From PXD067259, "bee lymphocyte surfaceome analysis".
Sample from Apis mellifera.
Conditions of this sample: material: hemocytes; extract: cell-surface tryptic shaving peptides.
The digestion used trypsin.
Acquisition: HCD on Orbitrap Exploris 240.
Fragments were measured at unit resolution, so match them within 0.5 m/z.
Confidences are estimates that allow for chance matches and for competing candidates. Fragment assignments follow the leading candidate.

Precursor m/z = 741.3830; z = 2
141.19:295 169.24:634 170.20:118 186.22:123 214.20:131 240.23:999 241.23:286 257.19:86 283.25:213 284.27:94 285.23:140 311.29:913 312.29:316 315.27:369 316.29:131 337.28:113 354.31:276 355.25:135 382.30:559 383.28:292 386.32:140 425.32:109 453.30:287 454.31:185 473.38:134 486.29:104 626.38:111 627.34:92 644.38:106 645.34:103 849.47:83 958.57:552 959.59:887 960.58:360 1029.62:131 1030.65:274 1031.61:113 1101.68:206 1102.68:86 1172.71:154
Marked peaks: 315.27 y3 +PAK, 386.32 y4 +A, 473.38 y5 +S, 958.57 y10, 1029.62 y11 +A, 240.23 b3 +AAP, 311.29 b4 +A, 382.30 b5 +A, 453.30 b6 +A, 283.25 a4, 354.31 a5, 425.32 a6
Top candidate: AAPAAAAPASTESAPAK
Est. probability: 99%
Mods: none
Calculated mass: 1480.7522 Da
Error: -0.5 ppm
Intensity explained: 45%
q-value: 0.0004
From protein: Large ribosomal subunit protein P1 (406120, A0A7M6USA7)
Position in protein: 73-89
Organism: Apis mellifera
Precursor neutral mass: 1480.751 Da
Residues whose order the peaks leave open: A1-P3, P8-E12, P15-K17